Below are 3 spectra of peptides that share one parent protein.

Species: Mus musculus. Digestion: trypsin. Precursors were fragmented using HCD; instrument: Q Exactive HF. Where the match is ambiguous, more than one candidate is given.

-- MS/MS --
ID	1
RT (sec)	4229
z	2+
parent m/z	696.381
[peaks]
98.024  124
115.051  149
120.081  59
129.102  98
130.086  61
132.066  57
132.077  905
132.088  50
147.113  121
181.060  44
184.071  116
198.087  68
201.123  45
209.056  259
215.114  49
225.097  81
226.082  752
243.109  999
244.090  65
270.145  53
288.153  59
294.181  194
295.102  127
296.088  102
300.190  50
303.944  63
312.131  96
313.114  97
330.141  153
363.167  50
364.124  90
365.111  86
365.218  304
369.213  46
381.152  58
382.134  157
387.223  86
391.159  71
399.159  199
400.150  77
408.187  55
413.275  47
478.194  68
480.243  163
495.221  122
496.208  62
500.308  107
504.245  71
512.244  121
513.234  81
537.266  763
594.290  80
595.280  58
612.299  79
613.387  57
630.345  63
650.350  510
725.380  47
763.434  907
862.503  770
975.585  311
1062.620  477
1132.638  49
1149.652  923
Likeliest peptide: NQSSLVLIGDAFK
Est. probability: 99%
Peak identities:
Imm-F: 120.081
y1-18: 129.102
y1-17: 130.086
y1: 147.113
internal-SL: 201.123
a2: 215.114
b2-18: 225.097
b2-17: 226.082
b2: 243.109
internal-SSL-18: 270.145
internal-SSL: 288.153
y2: 294.181
internal-SLV: 300.190
b3-18: 312.131
b3-17: 313.114
b3: 330.141
y3: 365.218
internal-SSLV: 387.223
internal-GDAF: 391.159
b4-18: 399.159
b4-17: 400.150
internal-SLVL: 413.275
y4: 480.243
b5-18: 512.244
b5-17: 513.234
y5: 537.266
b6-17: 612.299
y6: 650.350
b7-17: 725.380
y7: 763.434
y8: 862.503
y9: 975.585
y10: 1062.620
y11: 1149.652

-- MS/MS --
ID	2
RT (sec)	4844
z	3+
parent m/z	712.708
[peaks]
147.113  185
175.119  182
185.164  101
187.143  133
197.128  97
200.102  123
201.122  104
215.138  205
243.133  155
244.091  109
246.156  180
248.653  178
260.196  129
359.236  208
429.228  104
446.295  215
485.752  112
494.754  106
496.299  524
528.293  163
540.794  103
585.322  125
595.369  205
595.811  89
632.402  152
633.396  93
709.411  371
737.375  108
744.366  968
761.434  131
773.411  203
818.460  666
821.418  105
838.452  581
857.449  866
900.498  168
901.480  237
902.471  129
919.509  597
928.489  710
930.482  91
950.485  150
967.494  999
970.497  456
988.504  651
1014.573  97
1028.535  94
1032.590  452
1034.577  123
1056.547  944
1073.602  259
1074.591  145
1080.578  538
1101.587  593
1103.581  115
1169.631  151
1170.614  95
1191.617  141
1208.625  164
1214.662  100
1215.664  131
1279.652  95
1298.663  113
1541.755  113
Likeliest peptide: [Gln->pyro-Glu]-QRFLSELAQLEENVHLAR
Est. probability: 99%
Peak identities:
y1: 175.119
internal-AQ: 200.102
internal-LS: 201.122
internal-EL-28: 215.138
internal-EL: 243.133
internal-EN: 244.091
y2: 246.156
y4(2+): 248.653
y3: 359.236
b7(2+): 429.228
y4: 496.299
b4: 528.293
y9(2+): 540.794
b10(2+): 585.322
y5: 595.369
y10-18(2+): 595.811
y6: 709.411
b6: 744.366
y7-17: 821.418
y7: 838.452
b7: 857.449
a8: 900.498
b8: 928.489
y8: 967.494
b9: 1056.547
y9: 1080.578
b10: 1169.631
y10-17: 1191.617
y10: 1208.625
b11: 1298.663
b13: 1541.755
Looks chimeric with: STTLRVDQSILTGESVSVIK/3 at m/z 711.73, with y1 147.113, y2 260.196, y4 446.295, b7 773.411, y8 818.460, y9 919.509, b9 988.504, y10 1032.590, b10 1101.587

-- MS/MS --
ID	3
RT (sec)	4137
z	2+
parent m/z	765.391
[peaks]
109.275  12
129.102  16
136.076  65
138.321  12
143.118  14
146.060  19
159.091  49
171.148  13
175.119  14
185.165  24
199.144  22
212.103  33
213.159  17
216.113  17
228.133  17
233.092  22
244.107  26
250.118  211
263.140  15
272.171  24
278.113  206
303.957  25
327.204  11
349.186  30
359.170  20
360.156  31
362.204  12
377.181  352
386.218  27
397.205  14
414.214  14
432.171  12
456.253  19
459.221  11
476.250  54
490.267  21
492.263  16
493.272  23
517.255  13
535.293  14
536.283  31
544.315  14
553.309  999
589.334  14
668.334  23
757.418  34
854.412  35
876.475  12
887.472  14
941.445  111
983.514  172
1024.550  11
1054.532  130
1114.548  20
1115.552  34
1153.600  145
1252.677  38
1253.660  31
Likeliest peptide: NYVVLSWDPPSPR
Est. probability: 99%
Peak identities:
Imm-Y: 136.076
Imm-W: 159.091
internal-VV-28: 171.148
y1: 175.119
internal-VL-28: 185.165
internal-VV: 199.144
internal-VL: 213.159
a2: 250.118
internal-YV: 263.140
y2: 272.171
b2: 278.113
a3: 349.186
b3-18: 359.170
b3-17: 360.156
internal-YVV: 362.204
b3: 377.181
y4: 456.253
b4-17: 459.221
b4: 476.250
y5-18: 535.293
y5-17: 536.283
y5: 553.309
b5: 589.334
y6: 668.334
y7: 854.412
y8: 941.445
y9: 1054.532
y10: 1153.600
y11: 1252.677

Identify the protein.
Myomesin 2 (Myom2, Q14BI5).

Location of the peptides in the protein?
QRFLSELAQLEENVHLAR (102-119), NYVVLSWDPPSPR (525-537), NQSSLVLIGDAFK (1099-1111).

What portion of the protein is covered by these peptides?
44 of 1463 residues (3%).